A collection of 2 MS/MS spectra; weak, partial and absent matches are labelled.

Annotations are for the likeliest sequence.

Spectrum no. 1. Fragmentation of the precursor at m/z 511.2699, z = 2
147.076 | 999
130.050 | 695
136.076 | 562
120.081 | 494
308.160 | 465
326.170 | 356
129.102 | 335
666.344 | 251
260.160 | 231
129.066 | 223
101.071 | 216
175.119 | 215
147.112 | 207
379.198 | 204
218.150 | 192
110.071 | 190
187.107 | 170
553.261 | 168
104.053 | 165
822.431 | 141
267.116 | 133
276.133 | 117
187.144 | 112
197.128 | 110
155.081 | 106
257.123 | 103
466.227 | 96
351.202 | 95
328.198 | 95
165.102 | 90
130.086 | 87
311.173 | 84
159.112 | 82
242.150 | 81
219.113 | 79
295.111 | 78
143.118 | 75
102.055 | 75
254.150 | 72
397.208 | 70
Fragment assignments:
147.112 → y1
553.261 → y5
666.344 → y6
822.431 → y8
129.066 → b2
257.123 → b4
129.102 → y1-18
130.086 → y1-17
101.071 → a2
242.150 → int LAG
136.076 → imm Y
Shortlist:
1. AGAGVLAGYDK | 99%
Modifications: none; Calculated monoisotopic mass: 1020.5240 Da; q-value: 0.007; Measured neutral mass: 1020.525 Da

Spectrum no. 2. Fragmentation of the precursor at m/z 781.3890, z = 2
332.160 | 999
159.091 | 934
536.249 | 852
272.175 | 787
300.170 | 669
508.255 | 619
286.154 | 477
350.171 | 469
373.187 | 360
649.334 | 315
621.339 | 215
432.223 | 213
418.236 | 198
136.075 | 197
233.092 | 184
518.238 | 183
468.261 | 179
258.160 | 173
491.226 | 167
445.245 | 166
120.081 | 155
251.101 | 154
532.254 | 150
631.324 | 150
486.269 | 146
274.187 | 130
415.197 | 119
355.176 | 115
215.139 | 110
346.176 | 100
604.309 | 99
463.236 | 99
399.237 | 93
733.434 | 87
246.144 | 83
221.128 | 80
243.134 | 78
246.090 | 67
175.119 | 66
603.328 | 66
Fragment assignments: none made
Shortlist: no peptide assigned
Measured neutral mass: 1560.763 Da

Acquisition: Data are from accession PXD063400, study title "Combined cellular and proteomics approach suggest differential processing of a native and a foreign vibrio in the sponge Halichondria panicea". Sample details: organism: Halichondria panicea; material: dissociated sponge cells. enzyme=trypsin. For these measurements the instrument was Q Exactive Plus and fragmentation was done by HCD.